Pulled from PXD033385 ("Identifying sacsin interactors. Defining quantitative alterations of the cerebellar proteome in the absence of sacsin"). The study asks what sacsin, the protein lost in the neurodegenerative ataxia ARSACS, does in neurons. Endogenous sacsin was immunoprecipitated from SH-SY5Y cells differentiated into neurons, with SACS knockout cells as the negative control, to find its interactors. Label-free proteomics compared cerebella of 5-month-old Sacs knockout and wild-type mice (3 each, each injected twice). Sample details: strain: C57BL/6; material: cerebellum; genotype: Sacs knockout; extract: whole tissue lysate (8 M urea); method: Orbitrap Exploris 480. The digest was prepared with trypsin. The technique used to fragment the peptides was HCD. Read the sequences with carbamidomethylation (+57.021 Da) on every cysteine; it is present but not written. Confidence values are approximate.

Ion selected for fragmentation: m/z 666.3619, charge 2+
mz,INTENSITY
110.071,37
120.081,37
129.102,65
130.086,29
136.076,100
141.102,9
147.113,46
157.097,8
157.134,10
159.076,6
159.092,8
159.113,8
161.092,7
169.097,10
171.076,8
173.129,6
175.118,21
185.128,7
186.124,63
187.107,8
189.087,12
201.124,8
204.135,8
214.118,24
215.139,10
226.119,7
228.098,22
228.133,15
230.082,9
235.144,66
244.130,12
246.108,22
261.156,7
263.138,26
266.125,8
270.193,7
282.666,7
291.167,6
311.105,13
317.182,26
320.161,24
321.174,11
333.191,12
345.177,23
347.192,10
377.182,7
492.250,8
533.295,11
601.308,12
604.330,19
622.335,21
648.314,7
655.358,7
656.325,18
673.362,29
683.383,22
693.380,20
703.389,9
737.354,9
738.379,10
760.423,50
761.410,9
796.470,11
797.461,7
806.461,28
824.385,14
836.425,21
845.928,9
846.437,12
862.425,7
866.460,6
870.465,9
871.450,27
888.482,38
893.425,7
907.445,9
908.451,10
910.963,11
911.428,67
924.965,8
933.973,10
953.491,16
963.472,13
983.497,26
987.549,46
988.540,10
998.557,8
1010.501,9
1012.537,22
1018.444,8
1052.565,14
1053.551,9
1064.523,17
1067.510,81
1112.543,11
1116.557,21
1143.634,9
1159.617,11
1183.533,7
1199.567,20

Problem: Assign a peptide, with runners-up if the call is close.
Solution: TSGVVQGVASVAEK
Conf.: 99%
Competing matches: none

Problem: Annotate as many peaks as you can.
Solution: 147.113 = y1, 347.192 = y3, 533.295 = y5, 604.330 = y6, 760.423 = y8, 888.482 = y9, 987.549 = y10, 1143.634 = y12, 189.087 = b2, 246.108 = b3, 345.177 = b4, 129.102 = y1-H2O, 130.086 = y1-NH3, 870.465 = y9-H2O, 871.450 = y9-NH3, 171.076 = b2-H2O, 228.098 = b3-H2O, 161.092 = a2, 317.182 = a4, 226.119 = int SGV-H2O, 228.133 = int GVA, 244.130 = int SGV
Likely co-fragmented peptide: RIPQSTLSEFYPRDSAK/3 at m/z 665.68, with 270.193 = b2, 673.362 = y6, 683.383 = b6, 796.470 = b7, 836.425 = y7, 983.497 = y8, 1012.537 = b9, 1112.543 = y9, 1159.617 = b10, 1199.567 = y10